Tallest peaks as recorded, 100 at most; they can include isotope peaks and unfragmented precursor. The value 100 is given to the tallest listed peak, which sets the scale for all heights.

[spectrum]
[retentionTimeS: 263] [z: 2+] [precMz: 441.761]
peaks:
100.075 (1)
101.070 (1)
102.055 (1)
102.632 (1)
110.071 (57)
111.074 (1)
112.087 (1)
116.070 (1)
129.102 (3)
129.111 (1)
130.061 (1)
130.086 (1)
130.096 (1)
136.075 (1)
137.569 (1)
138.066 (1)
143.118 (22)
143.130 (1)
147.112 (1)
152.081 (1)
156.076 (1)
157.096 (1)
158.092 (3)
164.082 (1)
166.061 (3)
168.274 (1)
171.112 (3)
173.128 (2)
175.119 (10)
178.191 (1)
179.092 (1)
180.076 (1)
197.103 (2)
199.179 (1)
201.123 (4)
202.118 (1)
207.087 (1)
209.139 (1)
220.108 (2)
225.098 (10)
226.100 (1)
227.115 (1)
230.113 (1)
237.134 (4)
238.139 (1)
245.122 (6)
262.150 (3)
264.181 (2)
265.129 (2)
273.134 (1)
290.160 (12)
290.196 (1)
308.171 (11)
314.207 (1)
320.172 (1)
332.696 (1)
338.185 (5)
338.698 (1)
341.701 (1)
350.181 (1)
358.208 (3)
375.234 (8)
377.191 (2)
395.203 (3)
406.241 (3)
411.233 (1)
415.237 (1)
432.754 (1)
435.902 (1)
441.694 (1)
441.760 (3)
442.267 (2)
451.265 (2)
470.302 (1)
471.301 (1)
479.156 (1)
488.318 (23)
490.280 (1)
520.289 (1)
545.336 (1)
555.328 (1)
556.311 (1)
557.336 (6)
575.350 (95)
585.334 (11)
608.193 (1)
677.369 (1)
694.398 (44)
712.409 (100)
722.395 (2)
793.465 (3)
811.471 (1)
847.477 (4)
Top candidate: AVHSLLSR [0.99]
Mods: none
Chemical formula: C38H67N13O11
Calculated mass: 881.5083 Da
Intensity explained: 87%
Residues whose order the peaks leave open: none
Annotation:
712.409,y6
575.350,y5
110.071,immonium H
694.398,y6-H2O
488.318,y4
143.118,a2
290.160,b3-H2O
308.171,b3
225.098,HS internal
175.119,y1
375.234,y3
557.336,y5-H2O
245.122,y2-NH3
237.134,VH internal
201.123,SL internal
171.112,b2
358.208,y3-NH3
441.760,parent 2+
793.465,y7-H2O
262.150,y2
158.092,y1-NH3
395.203,b4
406.241,y7 2+
197.103,HS-CO internal
377.191,b4-H2O
173.128,SL-CO internal
451.265,HSLL internal
314.207,SLL internal
432.754,parent-H2O 2+
111.074,immonium H 13C
112.087,immonium R-NH3
207.087,HS-H2O internal
209.139,VH-CO internal
490.280,b5-H2O
811.471,y7
226.100,HS internal 13C
238.139,VH internal 13C

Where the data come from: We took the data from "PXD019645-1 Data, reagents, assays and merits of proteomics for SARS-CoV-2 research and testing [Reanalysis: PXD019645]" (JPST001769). Protein cleavage by trypsin. MS/MS acquired on Orbitrap Fusion Lumos.